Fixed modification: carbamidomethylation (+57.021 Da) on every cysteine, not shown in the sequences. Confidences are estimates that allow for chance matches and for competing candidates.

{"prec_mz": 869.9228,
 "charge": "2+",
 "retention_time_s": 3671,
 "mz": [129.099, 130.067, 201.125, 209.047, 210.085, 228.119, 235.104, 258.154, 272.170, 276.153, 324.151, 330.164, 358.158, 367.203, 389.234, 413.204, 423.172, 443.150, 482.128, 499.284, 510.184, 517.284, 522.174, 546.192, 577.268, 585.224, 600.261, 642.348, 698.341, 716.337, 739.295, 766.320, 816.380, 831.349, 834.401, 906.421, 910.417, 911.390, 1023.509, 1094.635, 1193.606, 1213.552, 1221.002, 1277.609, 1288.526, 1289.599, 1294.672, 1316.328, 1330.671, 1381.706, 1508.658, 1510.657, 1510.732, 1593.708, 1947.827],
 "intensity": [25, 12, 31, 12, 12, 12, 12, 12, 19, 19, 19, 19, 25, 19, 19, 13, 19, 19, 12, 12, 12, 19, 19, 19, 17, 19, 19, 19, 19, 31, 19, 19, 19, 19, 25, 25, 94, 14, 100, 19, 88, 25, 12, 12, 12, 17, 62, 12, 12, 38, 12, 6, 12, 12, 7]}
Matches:
  LDESTGLIDYDQLEK (confidence 0.99)
Chemical formula: C75H119N17O30; Calculated mass: 1737.8309 Da; Precursor error: +0.1 ppm; Measured neutral mass: 1737.831 Da; Order not shown by the fragments: L1-D2, G6-L7, D9-Q12, E14-K15
Peak identities: {"201.125": "a(2)", "276.153": "y(2)", "330.164": "a(3)", "358.158": "b(3)", "389.234": "y(3)", "499.284": "y(4)-H2O", "698.341": "b(7)-H2O", "716.337": "b(7)", "910.417": "y(7)", "1023.509": "y(8)", "1193.606": "y(10)", "1277.609": "y(11)-NH3", "1294.672": "y(11)", "1381.706": "y(12)", "1510.732": "y(13)"}

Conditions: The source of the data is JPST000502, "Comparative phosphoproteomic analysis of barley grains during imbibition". Digested with trypsin. MS instrument: TripleTOF 5600.